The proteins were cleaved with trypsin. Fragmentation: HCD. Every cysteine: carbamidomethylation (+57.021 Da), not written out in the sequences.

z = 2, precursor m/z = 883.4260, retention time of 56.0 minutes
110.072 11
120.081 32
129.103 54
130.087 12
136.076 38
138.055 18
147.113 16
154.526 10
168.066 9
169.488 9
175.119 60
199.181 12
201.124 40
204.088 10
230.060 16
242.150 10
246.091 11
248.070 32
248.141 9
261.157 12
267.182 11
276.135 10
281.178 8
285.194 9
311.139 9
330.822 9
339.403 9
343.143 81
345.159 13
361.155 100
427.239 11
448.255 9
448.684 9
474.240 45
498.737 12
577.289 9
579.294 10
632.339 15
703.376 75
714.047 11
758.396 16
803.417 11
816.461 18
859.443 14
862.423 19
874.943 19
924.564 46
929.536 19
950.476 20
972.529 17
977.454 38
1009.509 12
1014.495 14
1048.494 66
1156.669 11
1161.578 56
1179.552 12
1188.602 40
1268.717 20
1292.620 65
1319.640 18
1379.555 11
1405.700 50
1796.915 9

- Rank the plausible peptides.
  CSILMLADTENEKNK [0.99]

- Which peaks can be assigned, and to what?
  129.103 y1-H2O, 130.087 y1-NH3, 147.113 y1, 201.124 internal-SI, 230.060 b2-H2O, 248.070 b2, 261.157 y2, 343.143 b3-H2O, 361.155 b3, 474.240 b4, 632.339 y5, 803.417 y14 2+, 862.423 y7, 977.454 y8, 1048.494 y9, 1161.578 y10, 1292.620 y11, 1405.700 y12

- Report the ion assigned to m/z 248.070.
  That peak, m/z 248.070, is b2: the first 2 residues (CS), charge 1+.

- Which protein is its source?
  Serine/threonine-protein kinase MRCK alpha (CDC42BPA, Q5VT25), residues 1177 to 1191.